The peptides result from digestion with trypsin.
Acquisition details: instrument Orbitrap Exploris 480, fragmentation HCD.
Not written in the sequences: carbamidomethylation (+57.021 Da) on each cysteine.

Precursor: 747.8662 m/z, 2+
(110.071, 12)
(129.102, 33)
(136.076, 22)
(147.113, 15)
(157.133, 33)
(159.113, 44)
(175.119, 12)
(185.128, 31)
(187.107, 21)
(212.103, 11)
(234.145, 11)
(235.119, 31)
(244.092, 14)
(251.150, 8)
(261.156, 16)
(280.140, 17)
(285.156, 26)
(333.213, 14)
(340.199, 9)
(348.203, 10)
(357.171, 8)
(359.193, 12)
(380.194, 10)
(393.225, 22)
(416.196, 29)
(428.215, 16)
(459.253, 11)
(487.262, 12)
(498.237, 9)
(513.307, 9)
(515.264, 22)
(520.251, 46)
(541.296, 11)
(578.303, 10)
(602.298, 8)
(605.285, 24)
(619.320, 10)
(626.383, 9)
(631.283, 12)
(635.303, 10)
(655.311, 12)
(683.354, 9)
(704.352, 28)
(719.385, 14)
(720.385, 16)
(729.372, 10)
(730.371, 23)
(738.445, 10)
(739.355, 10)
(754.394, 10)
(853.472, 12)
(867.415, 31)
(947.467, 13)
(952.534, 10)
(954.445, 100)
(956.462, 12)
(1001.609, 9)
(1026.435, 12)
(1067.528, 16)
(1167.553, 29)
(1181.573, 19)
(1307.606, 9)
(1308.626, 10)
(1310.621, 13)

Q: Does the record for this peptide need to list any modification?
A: The answer is no.

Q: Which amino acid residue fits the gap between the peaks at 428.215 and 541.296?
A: The residue mass of leucine or isoleucine (L/I) is 113.084, which matches the gap of 113.081.

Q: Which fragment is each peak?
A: 175.119: y1 +R, 605.285: y5, 704.352: y6 +V, 867.415: y7 +Y, 954.445: y8 +S, 1067.528: y9 +I, 1181.573: y10 +N, 1310.621: y11 +E, 185.128: b2 +AL, 428.215: b4 +EN, 541.296: b5 +I, 157.133: a2, 513.307: a5, 739.355: prec-NH3(2+), 416.196: internal-VCGV, 136.076: immonium Y

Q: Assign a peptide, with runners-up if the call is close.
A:
* ALENISYVCGVNR, 0.90

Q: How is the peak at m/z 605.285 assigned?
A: The ion at m/z 605.285 is y5, corresponding to the last 5 residues (CGVNR), charge 1+.

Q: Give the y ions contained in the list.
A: y1, y5, y6, y7, y8, y9, y10 and y11.

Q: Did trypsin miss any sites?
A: No site was missed.

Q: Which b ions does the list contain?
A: b2, b4 and b5.